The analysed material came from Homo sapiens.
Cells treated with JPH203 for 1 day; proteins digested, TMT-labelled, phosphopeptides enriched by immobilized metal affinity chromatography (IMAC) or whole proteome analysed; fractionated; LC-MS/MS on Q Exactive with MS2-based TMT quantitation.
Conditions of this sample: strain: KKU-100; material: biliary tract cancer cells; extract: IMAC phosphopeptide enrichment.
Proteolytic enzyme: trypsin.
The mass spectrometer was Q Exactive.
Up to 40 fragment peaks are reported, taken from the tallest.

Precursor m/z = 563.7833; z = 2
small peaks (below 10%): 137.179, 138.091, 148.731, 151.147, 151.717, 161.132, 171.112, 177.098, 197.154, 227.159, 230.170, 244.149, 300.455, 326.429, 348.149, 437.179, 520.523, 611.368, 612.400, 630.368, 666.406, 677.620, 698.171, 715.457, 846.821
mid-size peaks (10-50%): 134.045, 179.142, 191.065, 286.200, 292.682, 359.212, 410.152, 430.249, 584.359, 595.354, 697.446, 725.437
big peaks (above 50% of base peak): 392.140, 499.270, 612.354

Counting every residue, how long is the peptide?
Length: 8 residues.

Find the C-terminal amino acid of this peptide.
Aspartate, i.e. D.

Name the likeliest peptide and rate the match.
1. (+229.16)-EAS(+79.97)ILLGD (confident)

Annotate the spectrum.
y1 = 134.05, internal LG = 171.11, y2 = 191.07, cleaved tag = 230.17, b1 = 359.21, b2 = 430.25, b3-98 = 499.27, b4-98 = 612.35, b5-98 = 725.44

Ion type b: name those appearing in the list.
b1 and b2.

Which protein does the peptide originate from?
Exosome complex component RRP41 (EXOSC4, Q9NPD3), residues 238 to 245.